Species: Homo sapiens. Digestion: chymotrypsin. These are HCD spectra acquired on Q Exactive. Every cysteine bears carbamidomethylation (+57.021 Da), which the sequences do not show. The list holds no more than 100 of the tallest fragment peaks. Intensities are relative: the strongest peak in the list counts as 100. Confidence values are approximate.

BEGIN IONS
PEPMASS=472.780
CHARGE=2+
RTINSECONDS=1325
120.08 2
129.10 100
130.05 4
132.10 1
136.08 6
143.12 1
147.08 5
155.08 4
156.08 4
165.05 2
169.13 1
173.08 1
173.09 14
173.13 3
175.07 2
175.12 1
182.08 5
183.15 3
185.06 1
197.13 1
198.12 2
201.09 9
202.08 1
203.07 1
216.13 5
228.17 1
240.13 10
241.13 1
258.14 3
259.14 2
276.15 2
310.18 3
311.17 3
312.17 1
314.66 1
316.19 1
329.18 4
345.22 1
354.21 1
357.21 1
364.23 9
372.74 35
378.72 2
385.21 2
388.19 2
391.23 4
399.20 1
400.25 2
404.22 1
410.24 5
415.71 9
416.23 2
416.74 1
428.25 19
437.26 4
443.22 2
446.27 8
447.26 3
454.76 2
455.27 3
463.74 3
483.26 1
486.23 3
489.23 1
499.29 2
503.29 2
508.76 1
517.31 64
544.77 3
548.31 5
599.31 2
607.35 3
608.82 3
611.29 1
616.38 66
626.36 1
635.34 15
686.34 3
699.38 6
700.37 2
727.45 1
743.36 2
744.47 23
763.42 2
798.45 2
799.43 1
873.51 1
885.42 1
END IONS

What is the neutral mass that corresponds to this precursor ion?
943.545 Da, i.e. (m/z − 1.00728) × 2.

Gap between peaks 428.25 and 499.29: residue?
The spacing of 71.04 matches alanine (A), whose residue mass is 71.04.

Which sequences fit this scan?
AEKVATRGL
P(correct): 99%

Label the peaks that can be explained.
132.10 = y1; 173.09 = a2; 201.09 = b2; 228.17 = internal-KV; 240.13 = internal-EK-H2O; 258.14 = internal-EK; 311.17 = b3-H2O; 329.18 = b3; 345.22 = y3; 357.21 = internal-EKV; 364.23 = y7-NH3^2; 372.74 = y7^2; 378.72 = b7^2; 400.25 = a4; 410.24 = b4-H2O; 428.25 = b4; 437.26 = y8^2; 446.27 = y4; 499.29 = b5; 517.31 = y5; 616.38 = y6; 727.45 = y7-NH3; 744.47 = y7; 873.51 = y8

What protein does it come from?
Small ribosomal subunit protein uS3 (RPS3, P23396), residues 88 to 96.

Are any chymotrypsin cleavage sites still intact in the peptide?
No.

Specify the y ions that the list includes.
y1, y3, y4, y5, y6, y7 and y8.